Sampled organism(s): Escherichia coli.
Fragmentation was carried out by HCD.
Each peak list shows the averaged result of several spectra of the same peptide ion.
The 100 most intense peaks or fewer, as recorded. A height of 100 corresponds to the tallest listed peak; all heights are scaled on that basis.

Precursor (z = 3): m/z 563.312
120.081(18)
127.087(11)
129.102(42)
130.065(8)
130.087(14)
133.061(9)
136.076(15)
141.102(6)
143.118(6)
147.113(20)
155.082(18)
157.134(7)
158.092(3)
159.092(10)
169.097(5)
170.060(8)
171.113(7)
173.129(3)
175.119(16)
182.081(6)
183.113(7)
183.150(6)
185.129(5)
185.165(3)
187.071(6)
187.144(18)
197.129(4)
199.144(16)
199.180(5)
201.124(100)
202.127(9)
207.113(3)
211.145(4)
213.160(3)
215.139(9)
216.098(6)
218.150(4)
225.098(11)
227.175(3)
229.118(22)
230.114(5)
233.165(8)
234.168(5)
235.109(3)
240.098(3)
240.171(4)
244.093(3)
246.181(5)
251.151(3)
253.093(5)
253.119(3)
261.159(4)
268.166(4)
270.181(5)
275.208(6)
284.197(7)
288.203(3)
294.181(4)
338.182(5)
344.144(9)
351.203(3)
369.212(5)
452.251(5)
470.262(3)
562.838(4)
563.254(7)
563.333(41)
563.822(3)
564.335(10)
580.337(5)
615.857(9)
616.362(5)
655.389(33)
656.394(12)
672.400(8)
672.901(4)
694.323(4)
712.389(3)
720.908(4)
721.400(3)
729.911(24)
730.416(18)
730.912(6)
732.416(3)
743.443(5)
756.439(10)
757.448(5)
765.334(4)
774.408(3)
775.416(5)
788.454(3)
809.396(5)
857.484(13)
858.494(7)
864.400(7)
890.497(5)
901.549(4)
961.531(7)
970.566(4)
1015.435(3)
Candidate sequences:
  DLDLAK[+71.0371]ASATDQLKK (99%)
Mods: propionamide on K6 | Intensity explained: 27% | Source protein: ATP synthase subunit b (atpF, P0ABA0) | Taxon: Escherichia coli | Stretches of unproven order: D1-L2, L4-K6, S8-L13
Identified fragments: 201.124: a(2); 129.102: y(1)-H2O; 229.118: b(2); 147.113: y(1); 130.087: y(1)-NH3; 202.127: a(2) 13C; 344.144: b(3); 961.531: y(9); 275.208: y(2); 890.497: y(8); 230.114: int. ASA; 721.400: y(13)-H2O++